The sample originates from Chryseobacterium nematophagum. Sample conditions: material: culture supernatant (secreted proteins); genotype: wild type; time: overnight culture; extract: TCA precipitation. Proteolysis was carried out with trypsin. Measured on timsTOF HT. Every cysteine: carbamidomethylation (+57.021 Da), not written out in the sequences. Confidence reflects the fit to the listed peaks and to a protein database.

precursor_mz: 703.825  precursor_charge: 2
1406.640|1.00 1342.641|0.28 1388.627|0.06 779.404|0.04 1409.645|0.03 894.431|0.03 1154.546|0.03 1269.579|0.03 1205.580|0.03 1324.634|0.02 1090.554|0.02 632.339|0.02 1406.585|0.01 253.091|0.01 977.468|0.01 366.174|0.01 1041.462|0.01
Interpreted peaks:
* 1406.640 = prec
* 779.404 = y6
* 894.431 = y7
* 1154.546 = y9
* 1269.579 = y10
* 1205.580 = y10-CH4SO
* 1090.554 = y9-CH4SO
* 632.339 = y5
* 253.091 = b2
* 977.468 = y8-CH4SO
* 366.174 = b3
* 1041.462 = y8
Best hit: HDLM(+15.99)DFTIENR (0.90)
Formula: C59H91N17O21S; Bond coverage: 6 of 10; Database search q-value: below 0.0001; Protein's organism: Chryseobacterium nematophagum